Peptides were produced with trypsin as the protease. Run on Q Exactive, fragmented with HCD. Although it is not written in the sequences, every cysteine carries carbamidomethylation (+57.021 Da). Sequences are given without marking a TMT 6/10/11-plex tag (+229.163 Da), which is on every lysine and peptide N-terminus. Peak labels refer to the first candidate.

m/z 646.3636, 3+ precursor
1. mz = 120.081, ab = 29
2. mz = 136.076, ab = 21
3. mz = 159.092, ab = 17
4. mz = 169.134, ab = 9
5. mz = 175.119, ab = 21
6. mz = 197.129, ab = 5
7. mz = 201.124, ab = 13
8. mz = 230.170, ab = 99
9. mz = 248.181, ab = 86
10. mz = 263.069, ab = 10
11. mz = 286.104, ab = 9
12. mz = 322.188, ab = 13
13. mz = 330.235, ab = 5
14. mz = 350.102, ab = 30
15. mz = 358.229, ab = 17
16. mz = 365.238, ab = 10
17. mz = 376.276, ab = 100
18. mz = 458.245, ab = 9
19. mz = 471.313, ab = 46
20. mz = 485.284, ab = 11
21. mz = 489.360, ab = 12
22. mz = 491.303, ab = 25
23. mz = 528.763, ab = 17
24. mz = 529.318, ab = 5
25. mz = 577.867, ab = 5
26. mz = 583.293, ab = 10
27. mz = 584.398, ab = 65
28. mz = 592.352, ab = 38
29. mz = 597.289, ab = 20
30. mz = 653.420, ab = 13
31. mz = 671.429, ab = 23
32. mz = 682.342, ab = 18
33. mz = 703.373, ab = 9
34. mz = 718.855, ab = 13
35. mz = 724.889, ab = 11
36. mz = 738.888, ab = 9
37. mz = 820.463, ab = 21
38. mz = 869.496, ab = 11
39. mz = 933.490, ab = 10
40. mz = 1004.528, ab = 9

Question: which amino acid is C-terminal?
Residue: lysine (K).

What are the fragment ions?
376.276 -> y1, 491.303 -> y2, 592.352 -> y3, 820.463 -> y5, 358.229 -> b2, 471.313 -> b3, 584.398 -> b4, 671.429 -> b5, 933.490 -> b7, 1004.528 -> b8, 653.420 -> b5-H2O, 869.496 -> b7-CH4SO, 330.235 -> a2, 201.124 -> internal LS, 263.069 -> internal M[+15.9949]D, 350.102 -> internal SM[+15.9949]D, 230.170 -> cleaved tag

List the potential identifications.
GALLSM[+15.9949]DALDLTDK
Confidence: 0.90